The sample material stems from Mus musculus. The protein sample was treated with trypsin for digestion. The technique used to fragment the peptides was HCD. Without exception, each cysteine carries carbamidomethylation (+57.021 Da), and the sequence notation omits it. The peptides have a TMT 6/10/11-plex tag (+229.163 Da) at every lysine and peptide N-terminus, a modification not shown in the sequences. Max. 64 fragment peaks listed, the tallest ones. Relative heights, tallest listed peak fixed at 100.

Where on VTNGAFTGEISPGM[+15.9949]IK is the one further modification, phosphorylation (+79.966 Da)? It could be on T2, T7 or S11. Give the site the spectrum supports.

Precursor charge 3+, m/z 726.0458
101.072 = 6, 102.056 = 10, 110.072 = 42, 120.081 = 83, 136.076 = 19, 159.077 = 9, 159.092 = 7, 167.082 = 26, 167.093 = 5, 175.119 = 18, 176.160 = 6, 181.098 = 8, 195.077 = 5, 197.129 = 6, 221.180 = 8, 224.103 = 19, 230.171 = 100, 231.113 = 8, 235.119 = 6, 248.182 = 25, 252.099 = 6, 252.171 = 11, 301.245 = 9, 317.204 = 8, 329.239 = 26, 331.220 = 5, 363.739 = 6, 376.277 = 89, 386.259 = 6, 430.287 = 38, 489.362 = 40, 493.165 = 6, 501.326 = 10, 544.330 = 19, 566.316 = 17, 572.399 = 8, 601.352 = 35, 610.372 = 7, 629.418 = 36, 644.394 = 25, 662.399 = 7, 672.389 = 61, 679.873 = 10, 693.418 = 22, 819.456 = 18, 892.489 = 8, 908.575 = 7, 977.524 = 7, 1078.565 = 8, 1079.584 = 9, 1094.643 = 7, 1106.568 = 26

Take b8 at 977.524 and b9 at 1106.568: this evidence fits S11 and not T7. A modification at S11 accounts for b2 at 430.287, b4 at 601.352 and b5 at 672.389, whereas one at T2 does not. The peptide is VTNGAFTGEIS[+79.9663]PGM[+15.9949]IK; the site is S11.

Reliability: 99%
Explained peaks:
- tag ion, 230.171
- y1, 376.277
- F immonium, 120.081
- b5, 672.389
- y2, 489.362
- b2, 430.287
- y4-CH4SO, 629.418
- b4, 601.352
- b1, 329.239
- b9, 1106.568
- a5, 644.394
- y4, 693.418
- b3, 544.330
- b6, 819.456
- E immonium, 102.056
- a1, 301.245
- internal TG, 159.077
- y3-CH4SO, 572.399
- b8, 977.524